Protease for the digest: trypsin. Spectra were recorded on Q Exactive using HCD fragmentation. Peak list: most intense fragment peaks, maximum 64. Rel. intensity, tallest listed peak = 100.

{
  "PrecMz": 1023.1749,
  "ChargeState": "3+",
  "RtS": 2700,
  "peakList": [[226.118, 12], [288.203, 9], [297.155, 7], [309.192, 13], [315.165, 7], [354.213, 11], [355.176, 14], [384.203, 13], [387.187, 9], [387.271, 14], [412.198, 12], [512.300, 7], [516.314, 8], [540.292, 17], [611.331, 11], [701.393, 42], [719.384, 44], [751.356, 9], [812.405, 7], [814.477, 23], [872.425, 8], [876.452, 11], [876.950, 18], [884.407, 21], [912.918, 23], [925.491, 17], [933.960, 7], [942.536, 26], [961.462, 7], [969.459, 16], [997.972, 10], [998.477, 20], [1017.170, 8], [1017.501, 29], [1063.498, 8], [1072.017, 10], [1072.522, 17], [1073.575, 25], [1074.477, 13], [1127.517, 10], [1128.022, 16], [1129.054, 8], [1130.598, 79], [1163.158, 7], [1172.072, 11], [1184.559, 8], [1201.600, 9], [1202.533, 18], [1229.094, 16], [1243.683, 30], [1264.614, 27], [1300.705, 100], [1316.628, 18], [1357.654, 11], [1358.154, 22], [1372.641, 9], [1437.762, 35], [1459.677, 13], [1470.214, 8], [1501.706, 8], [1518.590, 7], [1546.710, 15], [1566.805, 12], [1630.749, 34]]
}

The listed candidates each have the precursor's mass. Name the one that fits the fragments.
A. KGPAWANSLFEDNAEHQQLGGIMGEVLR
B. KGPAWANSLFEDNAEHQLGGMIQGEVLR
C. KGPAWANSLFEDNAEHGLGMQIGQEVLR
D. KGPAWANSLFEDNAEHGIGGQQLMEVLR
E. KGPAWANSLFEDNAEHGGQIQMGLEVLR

Option C.

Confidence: 99%
Fragment assignments:
226.12	int GPA
288.20	y2
297.16	int NSL-H2O
315.17	int NSL
354.21	b4
355.18	int PAW
387.27	y3
412.20	int GPAW
512.30	a5
516.31	y4
540.29	b5
611.33	b6
701.39	y6
719.38	y13++
751.36	b14++
812.41	b8
814.48	y7
876.45	y16++
876.95	y16++ isotope
884.41	b16++
912.92	b17++
925.49	b9
933.96	y17++
942.54	y8
961.46	y26+++
969.46	b18++
997.97	b19++
998.48	y18++
1017.17	precursor-H2O+++
1017.50	precursor-NH3+++
1063.50	b20++
1072.02	y19++
1072.52	y19++ isotope
1073.58	y9
1127.52	b21++
1128.02	b21++ isotope
1130.60	y10
1172.07	y21++
1201.60	b11
1229.09	y22++
1243.68	y11
1264.61	y23++
1300.71	y12
1316.63	b12
1357.65	y24++
1358.15	y24++ isotope
1437.76	y13
1470.21	y27++
1501.71	b14
1566.81	y14
1630.75	b15
Looks chimeric with: GITDLSSAVQSDSYASAFAR, charge 2, m/z 1023.49; its peaks: b4 387.19, y8 872.43, y13 1372.64, y14 1459.68, y15 1546.71